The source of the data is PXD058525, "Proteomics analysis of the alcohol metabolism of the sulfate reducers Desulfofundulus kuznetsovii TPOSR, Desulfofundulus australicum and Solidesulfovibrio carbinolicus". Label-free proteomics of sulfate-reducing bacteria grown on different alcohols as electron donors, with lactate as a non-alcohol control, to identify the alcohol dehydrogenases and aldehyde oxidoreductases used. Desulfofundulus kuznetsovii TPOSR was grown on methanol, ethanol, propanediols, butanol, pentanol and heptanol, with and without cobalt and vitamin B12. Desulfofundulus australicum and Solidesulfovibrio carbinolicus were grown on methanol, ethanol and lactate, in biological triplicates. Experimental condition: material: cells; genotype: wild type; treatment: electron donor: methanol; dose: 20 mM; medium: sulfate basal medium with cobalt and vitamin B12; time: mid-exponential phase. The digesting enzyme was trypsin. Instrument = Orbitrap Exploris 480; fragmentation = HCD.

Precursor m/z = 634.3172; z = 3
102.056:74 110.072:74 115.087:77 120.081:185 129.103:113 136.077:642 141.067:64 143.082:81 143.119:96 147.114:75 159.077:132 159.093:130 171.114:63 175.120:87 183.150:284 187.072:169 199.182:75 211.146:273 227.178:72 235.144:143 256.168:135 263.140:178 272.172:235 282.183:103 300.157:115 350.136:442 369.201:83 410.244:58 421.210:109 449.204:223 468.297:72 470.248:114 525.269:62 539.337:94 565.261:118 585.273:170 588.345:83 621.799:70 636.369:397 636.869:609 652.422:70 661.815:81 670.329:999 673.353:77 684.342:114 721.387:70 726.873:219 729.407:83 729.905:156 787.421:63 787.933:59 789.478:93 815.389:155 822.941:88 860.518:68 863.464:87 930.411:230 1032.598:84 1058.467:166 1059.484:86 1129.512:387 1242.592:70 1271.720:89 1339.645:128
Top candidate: GEYVIPLAQDMVDTHGR
ID confidence: 99%
Close rivals: -
Mods: none
Chemical formula: C82H129N23O27S
Precursor error: +7.8 ppm
Bonds covered: 14 of 16
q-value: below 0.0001
Residues the ladder does not order: G1-E2, H15-G16
Peak labels: 175.120 -> y1+ +R, 369.201 -> y3+ +HG, 470.248 -> y4+ +T, 585.273 -> y5+ +D, 684.342 -> y6+ +V, 815.389 -> y7+ +M, 930.411 -> y8+ +D, 1058.467 -> y9+ +Q, 1129.512 -> y10+ +A, 565.261 -> y10++, 1242.592 -> y11+ +L, 621.799 -> y11++, 1339.645 -> y12+ +P, 670.329 -> y12++, 726.873 -> y13++ +I, 187.072 -> b2+ +GE, 350.136 -> b3+ +Y, 449.204 -> b4+ +V, 661.815 -> y12-NH3++, 159.077 -> a2+, 421.210 -> a4+, 183.150 -> IP-CO internal, 211.146 -> IP internal, 235.144 -> YV-CO internal, 263.140 -> YV internal, 282.183 -> PLA internal, 410.244 -> PLAQ internal, 525.269 -> PLAQD internal, 102.056 -> imm. E, 110.072 -> imm. H, 136.077 -> imm. Y